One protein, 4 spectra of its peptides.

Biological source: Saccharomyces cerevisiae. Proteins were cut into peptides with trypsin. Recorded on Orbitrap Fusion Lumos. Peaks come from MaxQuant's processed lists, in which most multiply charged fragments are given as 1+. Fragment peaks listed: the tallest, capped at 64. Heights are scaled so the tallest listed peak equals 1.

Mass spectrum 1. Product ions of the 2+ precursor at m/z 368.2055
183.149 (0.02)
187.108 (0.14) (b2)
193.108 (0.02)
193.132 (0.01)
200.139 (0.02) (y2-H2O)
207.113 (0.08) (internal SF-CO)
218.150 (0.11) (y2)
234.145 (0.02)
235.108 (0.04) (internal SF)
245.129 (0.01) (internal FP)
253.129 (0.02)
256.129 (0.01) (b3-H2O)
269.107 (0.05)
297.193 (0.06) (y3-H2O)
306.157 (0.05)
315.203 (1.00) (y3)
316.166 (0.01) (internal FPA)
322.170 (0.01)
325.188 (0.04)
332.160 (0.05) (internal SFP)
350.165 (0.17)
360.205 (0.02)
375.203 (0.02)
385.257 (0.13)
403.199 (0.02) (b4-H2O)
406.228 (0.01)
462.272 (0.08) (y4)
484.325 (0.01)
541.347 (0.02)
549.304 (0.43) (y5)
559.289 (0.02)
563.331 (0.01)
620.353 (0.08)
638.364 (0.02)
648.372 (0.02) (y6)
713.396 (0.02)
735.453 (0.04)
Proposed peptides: {"SVSFPAK": 0.99}

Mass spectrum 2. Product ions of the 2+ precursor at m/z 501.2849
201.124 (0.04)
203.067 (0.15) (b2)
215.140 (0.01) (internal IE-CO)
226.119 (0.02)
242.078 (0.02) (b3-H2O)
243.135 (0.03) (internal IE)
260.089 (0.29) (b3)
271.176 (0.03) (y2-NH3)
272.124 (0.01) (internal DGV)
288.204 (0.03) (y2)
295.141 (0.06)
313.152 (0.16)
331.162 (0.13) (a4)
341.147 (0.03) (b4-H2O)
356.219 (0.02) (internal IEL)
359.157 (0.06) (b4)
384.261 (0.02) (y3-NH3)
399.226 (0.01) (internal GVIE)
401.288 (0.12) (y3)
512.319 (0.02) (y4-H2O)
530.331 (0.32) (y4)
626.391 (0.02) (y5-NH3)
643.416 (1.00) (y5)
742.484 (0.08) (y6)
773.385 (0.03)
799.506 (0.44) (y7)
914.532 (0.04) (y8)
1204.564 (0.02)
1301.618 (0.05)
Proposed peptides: {"SDGVIELLR": 0.99}

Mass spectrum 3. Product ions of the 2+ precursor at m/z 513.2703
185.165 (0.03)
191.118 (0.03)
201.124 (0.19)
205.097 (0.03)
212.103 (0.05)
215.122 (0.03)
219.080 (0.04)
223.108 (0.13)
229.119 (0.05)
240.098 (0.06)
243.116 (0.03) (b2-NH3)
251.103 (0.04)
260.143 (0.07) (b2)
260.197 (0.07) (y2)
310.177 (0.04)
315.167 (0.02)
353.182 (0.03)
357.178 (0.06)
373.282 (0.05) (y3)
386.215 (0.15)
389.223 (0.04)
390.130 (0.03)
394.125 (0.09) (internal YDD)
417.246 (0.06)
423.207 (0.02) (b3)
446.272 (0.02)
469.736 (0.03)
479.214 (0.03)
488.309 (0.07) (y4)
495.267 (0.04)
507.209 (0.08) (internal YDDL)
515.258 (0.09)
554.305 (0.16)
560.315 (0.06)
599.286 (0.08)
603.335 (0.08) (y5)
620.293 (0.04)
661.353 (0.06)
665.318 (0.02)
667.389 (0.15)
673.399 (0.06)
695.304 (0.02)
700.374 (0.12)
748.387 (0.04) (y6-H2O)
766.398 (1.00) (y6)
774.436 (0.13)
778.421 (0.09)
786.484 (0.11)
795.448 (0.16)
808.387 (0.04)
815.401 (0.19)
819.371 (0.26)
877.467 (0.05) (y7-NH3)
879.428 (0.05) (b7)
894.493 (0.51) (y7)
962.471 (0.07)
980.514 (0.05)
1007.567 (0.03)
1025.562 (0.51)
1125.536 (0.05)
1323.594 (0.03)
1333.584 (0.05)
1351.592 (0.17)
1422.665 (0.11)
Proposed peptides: {"MKYDDLLK": 0.99}

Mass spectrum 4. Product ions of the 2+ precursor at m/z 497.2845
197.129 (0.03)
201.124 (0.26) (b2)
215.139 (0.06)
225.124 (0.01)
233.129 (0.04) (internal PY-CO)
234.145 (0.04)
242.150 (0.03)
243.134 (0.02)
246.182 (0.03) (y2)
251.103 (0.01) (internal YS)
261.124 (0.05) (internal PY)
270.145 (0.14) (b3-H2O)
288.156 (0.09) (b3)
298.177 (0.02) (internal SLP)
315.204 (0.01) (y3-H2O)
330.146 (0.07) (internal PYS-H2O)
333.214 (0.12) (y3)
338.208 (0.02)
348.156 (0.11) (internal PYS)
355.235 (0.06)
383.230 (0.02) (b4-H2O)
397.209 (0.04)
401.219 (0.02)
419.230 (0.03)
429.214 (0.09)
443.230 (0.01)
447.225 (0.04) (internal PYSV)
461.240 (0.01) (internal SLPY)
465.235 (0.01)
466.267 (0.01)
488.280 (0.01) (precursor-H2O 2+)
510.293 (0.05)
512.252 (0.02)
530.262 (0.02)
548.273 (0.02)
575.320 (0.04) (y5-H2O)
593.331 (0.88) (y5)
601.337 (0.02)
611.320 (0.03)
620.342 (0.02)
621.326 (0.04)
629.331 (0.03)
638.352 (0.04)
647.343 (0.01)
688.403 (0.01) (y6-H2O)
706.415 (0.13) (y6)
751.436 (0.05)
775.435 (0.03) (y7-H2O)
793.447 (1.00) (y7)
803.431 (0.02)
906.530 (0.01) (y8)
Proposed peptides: {"SLSLPYSVK": 0.99}

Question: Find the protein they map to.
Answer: Acetyl-CoA carboxylase, mitochondrial (HFA1, P32874).